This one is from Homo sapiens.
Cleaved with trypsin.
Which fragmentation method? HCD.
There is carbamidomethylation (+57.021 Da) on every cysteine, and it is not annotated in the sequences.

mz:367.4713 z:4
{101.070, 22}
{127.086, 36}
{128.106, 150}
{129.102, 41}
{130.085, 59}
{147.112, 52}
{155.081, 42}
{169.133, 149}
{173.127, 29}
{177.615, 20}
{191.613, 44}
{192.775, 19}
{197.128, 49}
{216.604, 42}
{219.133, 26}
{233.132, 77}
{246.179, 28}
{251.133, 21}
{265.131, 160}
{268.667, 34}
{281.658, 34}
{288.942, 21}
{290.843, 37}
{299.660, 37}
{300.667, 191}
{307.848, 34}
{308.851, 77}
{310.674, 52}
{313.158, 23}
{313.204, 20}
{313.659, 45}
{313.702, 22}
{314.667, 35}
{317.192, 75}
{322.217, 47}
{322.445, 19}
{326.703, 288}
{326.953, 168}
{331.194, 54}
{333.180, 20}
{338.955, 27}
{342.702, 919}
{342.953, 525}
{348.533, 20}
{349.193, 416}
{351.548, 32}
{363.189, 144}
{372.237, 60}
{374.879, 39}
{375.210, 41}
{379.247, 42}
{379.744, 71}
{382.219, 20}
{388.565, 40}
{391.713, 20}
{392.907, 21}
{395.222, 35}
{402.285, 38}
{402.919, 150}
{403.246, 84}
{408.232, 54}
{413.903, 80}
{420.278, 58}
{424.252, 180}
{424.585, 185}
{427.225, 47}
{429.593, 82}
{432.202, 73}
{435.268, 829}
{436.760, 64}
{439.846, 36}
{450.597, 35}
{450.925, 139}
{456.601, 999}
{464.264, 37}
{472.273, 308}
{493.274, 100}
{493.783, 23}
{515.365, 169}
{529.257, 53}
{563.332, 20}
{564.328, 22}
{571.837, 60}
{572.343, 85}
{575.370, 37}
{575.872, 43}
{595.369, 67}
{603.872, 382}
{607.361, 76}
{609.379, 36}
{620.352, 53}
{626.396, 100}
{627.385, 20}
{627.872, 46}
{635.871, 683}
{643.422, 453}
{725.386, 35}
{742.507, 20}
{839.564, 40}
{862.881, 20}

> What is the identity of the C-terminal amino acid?
Lysine, K.

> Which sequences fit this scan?
VPGARM[Oxidation]PVQIRVK
Estimated confidence: 99%

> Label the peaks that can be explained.
101.070 imm(Q) | 129.102 y1-H2O+ | 130.085 y1-NH3+ | 147.112 y1+ | 169.133 a2+ | 197.128 b2+ | 246.179 y2+ | 313.702 y5-NH3++ | 314.667 b6++ | 322.217 y5++ | 342.702 y12++++ | 342.953 y12++++ isotope | 363.189 b7++ | 382.219 int. PGAR | 402.285 y3+ | 420.278 y7++ | 424.252 y11+++ | 424.585 y11+++ isotope | 432.202 int. GARM[Oxidation] | 456.601 y12+++ | 464.264 b5-NH3+ | 515.365 y4+ | 529.257 int. PGARM[Oxidation] | 563.332 y9-NH3++ | 571.837 y9++ | 572.343 y9++ isotope | 603.872 y11-CH4SO++ | 607.361 y10++ | 626.396 y5-NH3+ | 635.871 y11++ | 643.422 y5+ | 725.386 b7+ | 742.507 y6+